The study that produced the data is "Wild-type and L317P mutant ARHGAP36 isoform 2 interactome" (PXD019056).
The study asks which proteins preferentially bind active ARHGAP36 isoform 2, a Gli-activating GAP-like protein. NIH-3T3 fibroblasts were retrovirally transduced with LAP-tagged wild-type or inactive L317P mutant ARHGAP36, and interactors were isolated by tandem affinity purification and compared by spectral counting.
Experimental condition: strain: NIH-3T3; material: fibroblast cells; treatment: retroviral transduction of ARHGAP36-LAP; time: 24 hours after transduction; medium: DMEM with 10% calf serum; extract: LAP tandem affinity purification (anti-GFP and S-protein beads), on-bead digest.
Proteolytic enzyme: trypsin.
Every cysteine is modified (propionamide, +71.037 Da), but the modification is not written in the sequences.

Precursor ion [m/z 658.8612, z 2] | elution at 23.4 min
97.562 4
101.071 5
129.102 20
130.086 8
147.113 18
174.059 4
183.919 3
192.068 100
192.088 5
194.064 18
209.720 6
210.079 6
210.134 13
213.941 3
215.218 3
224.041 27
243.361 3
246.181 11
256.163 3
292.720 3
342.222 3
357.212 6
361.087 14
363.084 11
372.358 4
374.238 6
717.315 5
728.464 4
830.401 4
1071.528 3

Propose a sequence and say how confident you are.
GSSNDKQLLQVK
Reliability: 99%

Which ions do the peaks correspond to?
y1 147.113, y2 246.181, y3 374.238, y6 728.464, b7 717.315, b8 830.401, y1-H2O 129.102, y1-NH3 130.086, y3-NH3 357.212, imm. Q 101.071

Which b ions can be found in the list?
b7 and b8.

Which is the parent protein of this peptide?
Box C/D snoRNA protein 1 (Znhit6, Q3UFB2), residues 438 to 449.